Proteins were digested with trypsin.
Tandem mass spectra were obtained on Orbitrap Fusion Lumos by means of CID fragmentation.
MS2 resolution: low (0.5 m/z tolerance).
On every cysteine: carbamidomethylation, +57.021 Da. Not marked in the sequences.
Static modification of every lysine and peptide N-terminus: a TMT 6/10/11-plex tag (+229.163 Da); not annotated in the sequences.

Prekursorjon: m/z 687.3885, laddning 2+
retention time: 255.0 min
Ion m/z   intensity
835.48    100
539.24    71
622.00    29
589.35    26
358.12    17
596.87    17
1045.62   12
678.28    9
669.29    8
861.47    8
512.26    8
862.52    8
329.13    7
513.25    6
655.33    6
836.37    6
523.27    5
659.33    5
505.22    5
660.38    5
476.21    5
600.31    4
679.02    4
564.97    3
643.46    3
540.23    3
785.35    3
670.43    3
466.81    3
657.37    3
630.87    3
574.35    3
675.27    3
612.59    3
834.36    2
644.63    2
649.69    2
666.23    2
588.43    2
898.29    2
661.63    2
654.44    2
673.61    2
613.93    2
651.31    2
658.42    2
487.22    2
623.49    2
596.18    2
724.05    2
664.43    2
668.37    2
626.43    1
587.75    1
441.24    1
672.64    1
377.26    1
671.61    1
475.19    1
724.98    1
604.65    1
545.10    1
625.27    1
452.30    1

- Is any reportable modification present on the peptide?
  Yes, the following: oxidation on M8.

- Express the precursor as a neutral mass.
  1372.762 Da, i.e. (m/z − 1.00728) × 2.

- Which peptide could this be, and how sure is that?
  1. FVLVFPLM(ox)Y (confident)

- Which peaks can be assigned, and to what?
  835.48 b5+
539.24 y4+
589.35 b3+
1045.62 b7+
678.28 parent-H2O++
329.13 y2+
836.37 b5+ iso1
476.21 b2+
540.23 y4+ iso1
785.35 y6+

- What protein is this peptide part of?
  Succinate dehydrogenase cytochrome b560 subunit, mitochondrial (Sdhc, F7FI92), residues 118 to 126.